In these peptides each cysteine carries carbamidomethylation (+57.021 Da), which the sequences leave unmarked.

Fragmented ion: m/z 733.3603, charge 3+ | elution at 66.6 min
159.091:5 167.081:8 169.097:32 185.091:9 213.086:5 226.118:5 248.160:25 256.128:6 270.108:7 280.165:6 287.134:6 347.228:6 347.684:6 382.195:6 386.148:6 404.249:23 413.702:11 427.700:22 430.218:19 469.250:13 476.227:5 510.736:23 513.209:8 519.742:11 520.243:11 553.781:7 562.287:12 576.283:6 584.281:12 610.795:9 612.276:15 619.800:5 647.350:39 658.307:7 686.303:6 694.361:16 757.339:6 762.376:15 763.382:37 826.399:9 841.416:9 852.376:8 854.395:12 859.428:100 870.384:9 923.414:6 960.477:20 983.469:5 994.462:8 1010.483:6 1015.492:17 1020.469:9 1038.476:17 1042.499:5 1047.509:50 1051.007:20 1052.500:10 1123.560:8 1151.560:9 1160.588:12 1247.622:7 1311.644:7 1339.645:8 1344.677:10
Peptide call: PASGRPQCPSLSTPDGWGVTK [0.99]
Mods: only the fixed ones
Chemical formula: C94H148N28O31S
Precursor error: +0.2 ppm
Matched intensity: 81%
Backbone bonds with an ion: 16 of 20
Observed mass: 2197.059 Da
Order not shown by the fragments: G4-R5, P6-Q7, G16-W17, T20-K21
Annotated peaks: y2 248.160, y3 347.228, y4 404.249, y6 647.350, y7 762.376, y8 859.428, y8^2 430.218, y9 960.477, y10 1047.509, y11 1160.588, y12 1247.622, y13 1344.677, y19^2 1015.492, y20^2 1051.007, b2 169.097, b3 256.128, b5 469.250, b7 694.361, b7^2 347.684, b8 854.395, b8^2 427.700, b9^2 476.227, b10 1038.476, b10^2 519.742, b11 1151.560, b11^2 576.283, b12^2 619.800, b13 1339.645, y8-18 841.416, y20-17^2 1042.499, b10-18 1020.469, b10-18^2 510.736, b12-18^2 610.795, a8 826.399, a10 1010.483, a11 1123.560, a13 1311.644, int. PS-18 167.081, int. PS 185.091, int. PD 213.086, int. PQ 226.118, int. PDG 270.108, int. PQC 386.148, int. PDGWG 513.209, int. PDGWGV 612.276, W immonium 159.091, b10^2+i 520.243

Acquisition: The sample was taken from Sparus aurata. Sample conditions: material: liver; trial: net handling; time: 45 days. enzyme=trypsin. Spectrometer: Q Exactive.